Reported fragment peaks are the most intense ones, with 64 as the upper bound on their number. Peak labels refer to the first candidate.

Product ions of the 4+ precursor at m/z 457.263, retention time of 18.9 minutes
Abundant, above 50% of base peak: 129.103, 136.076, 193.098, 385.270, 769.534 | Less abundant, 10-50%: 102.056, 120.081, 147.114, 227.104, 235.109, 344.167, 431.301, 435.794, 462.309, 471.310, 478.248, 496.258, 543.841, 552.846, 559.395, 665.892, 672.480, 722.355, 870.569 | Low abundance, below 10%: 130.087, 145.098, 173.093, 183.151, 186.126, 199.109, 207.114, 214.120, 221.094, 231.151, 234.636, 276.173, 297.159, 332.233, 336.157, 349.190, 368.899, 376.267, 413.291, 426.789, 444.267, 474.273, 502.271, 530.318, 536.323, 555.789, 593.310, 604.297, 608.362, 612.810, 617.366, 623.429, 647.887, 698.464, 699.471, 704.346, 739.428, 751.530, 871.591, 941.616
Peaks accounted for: 147.11 = y1 +K, 332.23 = y3 +GK, 431.30 = y4 +V, 559.40 = y5 +K, 672.48 = y6 +I, 769.53 = y7 +P, 385.27 = y7 2+, 435.79 = y8 2+ +T, 941.62 = y9 +A, 471.31 = y9 2+, 552.85 = y10 2+ +Y, 368.90 = y10 3+, 617.37 = y11 2+ +E, 665.89 = y12 2+ +P, 444.27 = y12 3+, 739.43 = y13 2+ +F, 221.09 = b2 +GY, 349.19 = b3 +K, 496.26 = b4 +F, 593.31 = b5 +P, 297.16 = b5 2+, 722.36 = b6 +E, 129.10 = y1-H2O, 130.09 = y1-NH3, 413.29 = y4-H2O, 426.79 = y8-H2O 2+, 462.31 = y9-H2O 2+, 543.84 = y10-H2O 2+, 608.36 = y11-H2O 2+, 478.25 = b4-H2O, 704.35 = b6-H2O, 193.10 = a2, 145.10 = AT-CO internal, 173.09 = AT internal, 186.13 = GK internal, 199.11 = TP internal, 207.11 = YA-CO internal, 227.10 = PE internal, 235.11 = YA internal, 276.17 = KF internal, 336.16 = YAT internal, 502.27 = KFPE internal, 623.43 = PIKVGK internal, 102.06 = E immonium, 120.08 = F immonium, 136.08 = Y immonium
Top candidate: GYKFPEYATPIKVGKK (confident)
Mods: none
Species: Acididesulfobacillus acetoxydans
Precursor neutral mass: 1825.023 Da
Stretches of unproven order: G1-Y2, G14-K15

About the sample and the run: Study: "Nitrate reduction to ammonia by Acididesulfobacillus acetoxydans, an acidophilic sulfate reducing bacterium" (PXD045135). The sample under study is from Acididesulfobacillus acetoxydans. Recorded for this sample: strain: DSM 29876; material: cells; medium: anoxic basal medium with glycerol and yeast extract; time: mid-exponential phase; treatment: sulfate as electron acceptor (20 mM sulfate). enzyme=trypsin. Recorded with HCD fragmentation (instrument: Orbitrap Exploris 480).